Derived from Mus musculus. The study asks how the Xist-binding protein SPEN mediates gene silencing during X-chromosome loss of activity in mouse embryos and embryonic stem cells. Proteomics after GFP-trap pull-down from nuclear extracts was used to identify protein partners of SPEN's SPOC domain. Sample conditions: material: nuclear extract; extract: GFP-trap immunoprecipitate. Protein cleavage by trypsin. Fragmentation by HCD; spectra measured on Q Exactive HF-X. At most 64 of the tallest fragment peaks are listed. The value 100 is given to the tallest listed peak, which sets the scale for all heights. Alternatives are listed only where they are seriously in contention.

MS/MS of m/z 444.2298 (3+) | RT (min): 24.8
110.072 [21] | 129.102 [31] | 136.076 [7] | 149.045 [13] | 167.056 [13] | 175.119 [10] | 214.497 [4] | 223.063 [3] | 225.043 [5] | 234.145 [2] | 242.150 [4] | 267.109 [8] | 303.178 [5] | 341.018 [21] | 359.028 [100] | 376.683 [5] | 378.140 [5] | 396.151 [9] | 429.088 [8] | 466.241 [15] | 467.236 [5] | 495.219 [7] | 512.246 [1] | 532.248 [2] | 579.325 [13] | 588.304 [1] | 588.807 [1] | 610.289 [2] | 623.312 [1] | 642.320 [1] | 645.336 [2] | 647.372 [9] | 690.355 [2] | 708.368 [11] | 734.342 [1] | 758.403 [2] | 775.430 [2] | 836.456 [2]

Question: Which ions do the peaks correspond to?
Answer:
m/z 110.072: immonium H
m/z 136.076: immonium Y
m/z 175.119: y1
m/z 267.109: b2
m/z 303.178: y2
m/z 376.683: b6++
m/z 378.140: b3-H2O
m/z 396.151: b3
m/z 466.241: y3
m/z 495.219: b4
m/z 579.325: y4
m/z 588.304: y9-H2O++
m/z 588.807: y9-H2O++ 13C
m/z 623.312: b5
m/z 690.355: y5-H2O
m/z 708.368: y5
m/z 734.342: b6-H2O
m/z 836.456: y6

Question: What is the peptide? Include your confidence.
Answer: HEEVKELYQR 0.99

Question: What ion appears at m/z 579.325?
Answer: m/z 579.325 is y4: the last 4 residues (LYQR), charge 1+.

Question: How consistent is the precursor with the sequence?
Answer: We calculate m/z 444.2298, so the error is -0.1 ppm.